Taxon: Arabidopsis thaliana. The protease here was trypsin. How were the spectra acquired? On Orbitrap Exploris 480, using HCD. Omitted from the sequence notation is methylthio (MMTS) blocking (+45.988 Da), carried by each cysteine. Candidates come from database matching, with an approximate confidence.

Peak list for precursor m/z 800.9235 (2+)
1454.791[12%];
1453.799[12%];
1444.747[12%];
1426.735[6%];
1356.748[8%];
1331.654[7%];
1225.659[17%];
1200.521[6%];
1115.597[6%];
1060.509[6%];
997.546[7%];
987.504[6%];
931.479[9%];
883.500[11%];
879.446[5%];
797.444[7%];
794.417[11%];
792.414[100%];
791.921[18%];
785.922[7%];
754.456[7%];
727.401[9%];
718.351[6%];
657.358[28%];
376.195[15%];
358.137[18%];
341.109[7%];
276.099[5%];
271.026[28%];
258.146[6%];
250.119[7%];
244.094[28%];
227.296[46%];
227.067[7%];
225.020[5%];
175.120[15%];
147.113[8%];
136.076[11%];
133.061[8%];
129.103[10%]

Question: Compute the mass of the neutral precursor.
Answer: Subtract 1.00728 from the m/z and multiply the result by 2: 1599.832 Da.

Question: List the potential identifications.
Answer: RLASINVENVESNR (high)

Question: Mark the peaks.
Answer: 175.120 (y1) | 244.094 (int(EN)) | 376.195 (y3) | 718.351 (y6) | 754.456 (b7) | 791.921 (parent-H2O 2+) | 792.414 (parent-NH3 2+) | 883.500 (b8) | 997.546 (b9) | 1060.509 (y9) | 1225.659 (b11) | 1331.654 (y12) | 1426.735 (b13) | 1444.747 (y13)